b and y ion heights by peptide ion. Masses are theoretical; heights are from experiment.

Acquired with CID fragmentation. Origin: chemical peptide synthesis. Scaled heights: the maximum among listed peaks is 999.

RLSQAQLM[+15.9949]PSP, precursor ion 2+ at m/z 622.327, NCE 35
• 203.103 — 28 = y(2),
• 270.192 — 12 = b(2),
• 300.155 — 430 = y(3),
• 342.693 — 3 = b(6)(2+),
• 357.224 — 14 = b(3),
• 399.235 — 11 = b(7)(2+),
• 447.191 — 124 = y(4),
• 472.753 — 80 = b(8)(2+),
• 485.283 — 26 = b(4),
• 521.279 — 24 = b(9)(2+),
• 556.320 — 213 = b(5),
• 560.275 — 53 = y(5),
• 564.795 — 845 = b(10)(2+),
• 684.379 — 81 = b(6),
• 688.333 — 20 = y(6),
• 759.371 — 22 = y(7),
• 797.463 — 201 = b(7),
• 887.429 — 8 = y(8),
• 944.498 — 999 = b(8),
• 974.461 — 9 = y(9),
• 1041.551 — 11 = b(9),
• 1128.583 — 120 = b(10)

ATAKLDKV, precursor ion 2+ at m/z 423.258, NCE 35
• 173.092 — 524 = b(2),
• 243.158 — 26 = b(5)(2+),
• 244.129 — 71 = b(3),
• 246.181 — 431 = y(2),
• 301.697 — 66 = y(5)(2+),
• 337.216 — 679 = y(6)(2+),
• 361.208 — 171 = y(3),
• 364.719 — 999 = b(7)(2+),
• 372.224 — 122 = b(4),
• 387.740 — 800 = y(7)(2+),
• 474.292 — 463 = y(4),
• 485.308 — 337 = b(5),
• 600.335 — 882 = b(6),
• 602.387 — 362 = y(5),
• 673.424 — 919 = y(6),
• 728.430 — 766 = b(7),
• 774.472 — 56 = y(7)

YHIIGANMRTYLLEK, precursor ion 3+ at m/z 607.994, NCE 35
• 195.123 — 3 = y(3)(2+),
• 264.152 — 1 = b(4)(2+),
• 276.155 — 12 = y(2),
• 301.130 — 209 = b(2),
• 328.182 — 6 = b(6)(2+),
• 333.197 — 4 = y(5)(2+),
• 385.203 — 9 = b(7)(2+),
• 389.239 — 12 = y(3),
• 414.214 — 121 = b(3),
• 450.723 — 1 = b(8)(2+),
• 502.324 — 9 = y(4),
• 527.292 — 34 = y(8)(2+),
• 527.298 — 34 = b(4),
• 579.298 — 38 = b(10)(2+),
• 584.313 — 26 = y(9)(2+),
• 584.319 — 26 = b(5),
• 619.832 — 8 = y(10)(2+),
• 648.342 — 197 = y(11)(2+),
• 655.356 — 8 = b(6),
• 660.830 — 11 = b(11)(2+),
• 665.387 — 10 = y(5),
• 704.884 — 447 = y(12)(2+),
• 717.372 — 35 = b(12)(2+),
• 761.427 — 999 = y(13)(2+),
• 766.435 — 11 = y(6),
• 769.399 — 8 = b(7),
• 773.914 — 34 = b(13)(2+),
• 829.956 — 17 = y(14)(2+),
• 838.435 — 60 = b(14)(2+),
• 900.440 — 3 = b(8),
• 922.536 — 3 = y(7),
• 1056.541 — 1 = b(9),
• 1157.588 — 1 = b(10),
• 1167.619 — 3 = y(9),
• 1295.678 — 3 = y(11),
• 1320.652 — 1 = b(11)

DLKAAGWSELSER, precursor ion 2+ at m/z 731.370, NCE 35
• 229.118 — 6 = b(2),
• 304.162 — 10 = y(2),
• 357.213 — 39 = b(3),
• 391.194 — 60 = y(3),
• 415.214 — 2 = b(8)(2+),
• 428.250 — 220 = b(4),
• 482.230 — 8 = y(8)(2+),
• 499.287 — 171 = b(5),
• 504.278 — 94 = y(4),
• 553.267 — 9 = y(10)(2+),
• 556.309 — 56 = b(6),
• 579.793 — 1 = b(11)(2+),
• 617.315 — 662 = y(11)(2+),
• 633.320 — 70 = y(5),
• 644.314 — 2 = b(12)(2+),
• 673.857 — 999 = y(12)(2+),
• 720.352 — 230 = y(6),
• 742.388 — 57 = b(7),
• 829.420 — 27 = b(8),
• 906.432 — 207 = y(7),
• 958.463 — 31 = b(9),
• 963.453 — 687 = y(8),
• 1034.490 — 651 = y(9),
• 1071.547 — 36 = b(10),
• 1105.527 — 701 = y(10),
• 1158.579 — 12 = b(11),
• 1233.622 — 23 = y(11),
• 1287.622 — 31 = b(12)

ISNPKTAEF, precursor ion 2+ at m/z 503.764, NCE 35
• 166.086 — 312 = y(1),
• 201.123 — 192 = b(2),
• 295.129 — 37 = y(2),
• 298.158 — 8 = y(5)(2+),
• 315.166 — 102 = b(3),
• 321.184 — 4 = b(6)(2+),
• 346.684 — 9 = y(6)(2+),
• 356.703 — 9 = b(7)(2+),
• 366.166 — 14 = y(3),
• 403.706 — 319 = y(7)(2+),
• 412.219 — 74 = b(4),
• 421.224 — 209 = b(8)(2+),
• 447.222 — 31 = y(8)(2+),
• 467.214 — 24 = y(4),
• 540.314 — 24 = b(5),
• 595.309 — 24 = y(5),
• 641.362 — 65 = b(6),
• 692.361 — 711 = y(6),
• 712.399 — 149 = b(7),
• 806.404 — 515 = y(7),
• 841.441 — 999 = b(8),
• 893.436 — 138 = y(8)

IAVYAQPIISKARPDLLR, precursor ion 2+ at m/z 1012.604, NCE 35
• 284.197 — 3 = b(3),
• 288.203 — 8 = y(2),
• 401.287 — 534 = y(3),
• 447.260 — 16 = b(4),
• 516.314 — 37 = y(4),
• 518.297 — 51 = b(5),
• 528.320 — 25 = y(9)(2+),
• 613.367 — 219 = y(5),
• 628.374 — 17 = b(12)(2+),
• 641.404 — 15 = y(11)(2+),
• 646.356 — 69 = b(6),
• 689.930 — 155 = y(12)(2+),
• 706.425 — 13 = b(13)(2+),
• 743.409 — 15 = b(7),
• 753.959 — 96 = y(13)(2+),
• 754.951 — 12 = b(14)(2+),
• 769.468 — 39 = y(6),
• 789.478 — 122 = y(14)(2+),
• 812.464 — 52 = b(15)(2+),
• 840.505 — 71 = y(7),
• 856.493 — 28 = b(8),
• 869.007 — 15 = b(16)(2+),
• 871.010 — 185 = y(15)(2+),
• 920.544 — 75 = y(16)(2+),
• 925.549 — 42 = b(17)(2+),
• 956.062 — 75 = y(17)(2+),
• 968.600 — 131 = y(8),
• 969.577 — 102 = b(9),
• 1055.632 — 101 = y(9),
• 1056.609 — 42 = b(10),
• 1168.716 — 46 = y(10),
• 1184.704 — 14 = b(11),
• 1255.741 — 26 = b(12),
• 1281.800 — 17 = y(11),
• 1378.853 — 240 = y(12),
• 1411.842 — 185 = b(13),
• 1506.911 — 45 = y(13),
• 1508.895 — 10 = b(14),
• 1577.949 — 23 = y(14),
• 1623.922 — 999 = b(15),
• 1737.006 — 39 = b(16),
• 1741.012 — 11 = y(15),
• 1850.090 — 187 = b(17),
• 1911.117 — 5 = y(17)

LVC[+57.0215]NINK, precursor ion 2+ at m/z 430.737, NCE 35
• 147.113 — 20 = y(1),
• 213.160 — 475 = b(2),
• 261.156 — 34 = y(2),
• 324.660 — 51 = y(5)(2+),
• 373.190 — 47 = b(3),
• 374.195 — 42 = y(6)(2+),
• 374.240 — 42 = y(3),
• 487.233 — 12 = b(4),
• 488.283 — 65 = y(4),
• 600.317 — 40 = b(5),
• 648.313 — 999 = y(5),
• 714.360 — 32 = b(6),
• 747.382 — 51 = y(6)

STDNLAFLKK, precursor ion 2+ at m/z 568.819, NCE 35
• 189.087 — 77 = b(2),
• 275.208 — 163 = y(2),
• 304.114 — 67 = b(3),
• 360.244 — 2 = y(6)(2+),
• 388.292 — 229 = y(3),
• 417.266 — 267 = y(7)(2+),
• 418.157 — 126 = b(4),
• 474.779 — 817 = y(8)(2+),
• 525.303 — 258 = y(9)(2+),
• 531.241 — 316 = b(5),
• 535.360 — 469 = y(4),
• 602.278 — 82 = b(6),
• 606.397 — 999 = y(5),
• 719.481 — 336 = y(6),
• 749.346 — 81 = b(7),
• 833.524 — 534 = y(7),
• 862.430 — 215 = b(8),
• 948.551 — 674 = y(8),
• 990.525 — 78 = b(9),
• 1049.599 — 9 = y(9)

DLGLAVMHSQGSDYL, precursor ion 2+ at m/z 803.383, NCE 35
• 229.118 — 13 = b(2),
• 286.140 — 41 = b(3),
• 295.165 — 59 = y(2),
• 399.224 — 57 = b(4),
• 410.192 — 53 = y(3),
• 419.218 — 4 = b(8)(2+),
• 453.701 — 30 = y(8)(2+),
• 470.261 — 72 = b(5),
• 497.224 — 50 = y(4),
• 519.221 — 17 = y(9)(2+),
• 554.246 — 65 = y(5),
• 555.274 — 56 = b(11)(2+),
• 569.329 — 390 = b(6),
• 598.790 — 62 = b(12)(2+),
• 604.274 — 23 = y(11)(2+),
• 656.304 — 185 = b(13)(2+),
• 689.327 — 177 = y(13)(2+),
• 700.370 — 124 = b(7),
• 737.835 — 999 = b(14)(2+),
• 745.869 — 747 = y(14)(2+),
• 769.336 — 90 = y(7),
• 837.429 — 48 = b(8),
• 906.395 — 108 = y(8),
• 924.461 — 34 = b(9),
• 1037.436 — 519 = y(9),
• 1052.519 — 231 = b(10),
• 1109.541 — 78 = b(11),
• 1136.504 — 103 = y(10),
• 1196.573 — 108 = b(12),
• 1207.541 — 108 = y(11),
• 1311.600 — 153 = b(13),
• 1320.625 — 11 = y(12),
• 1377.647 — 12 = y(13),
• 1474.663 — 6 = b(14),
• 1490.731 — 3 = y(14)

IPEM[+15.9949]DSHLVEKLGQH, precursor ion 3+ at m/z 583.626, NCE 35
• 171.082 — 1 = y(3)(2+),
• 211.144 — 23 = b(2),
• 284.135 — 8 = y(2),
• 291.672 — 5 = y(5)(2+),
• 340.187 — 20 = b(3),
• 341.157 — 66 = y(3),
• 356.193 — 14 = y(6)(2+),
• 405.727 — 50 = y(7)(2+),
• 413.674 — 316 = b(7)(2+),
• 454.241 — 123 = y(4),
• 462.269 — 145 = y(8)(2+),
• 470.216 — 256 = b(8)(2+),
• 487.222 — 32 = b(4),
• 519.750 — 115 = b(9)(2+),
• 530.799 — 25 = y(9)(2+),
• 574.315 — 225 = y(10)(2+),
• 584.271 — 1 = b(10)(2+),
• 602.249 — 162 = b(5),
• 631.828 — 34 = y(11)(2+),
• 648.319 — 106 = b(11)(2+),
• 689.281 — 16 = b(6),
• 704.861 — 52 = b(12)(2+),
• 705.346 — 248 = y(12)(2+),
• 711.378 — 269 = y(6),
• 733.371 — 50 = b(13)(2+),
• 769.867 — 446 = y(13)(2+),
• 797.401 — 297 = b(14)(2+),
• 810.447 — 326 = y(7),
• 818.393 — 999 = y(14)(2+),
• 826.340 — 176 = b(7),
• 923.531 — 77 = y(8),
• 939.424 — 43 = b(8),
• 1038.492 — 35 = b(9),
• 1060.590 — 2 = y(9),
• 1147.622 — 9 = y(10),
• 1167.535 — 27 = b(10),
• 1295.630 — 3 = b(11),
• 1408.714 — 1 = b(12),
• 1465.736 — 1 = b(13)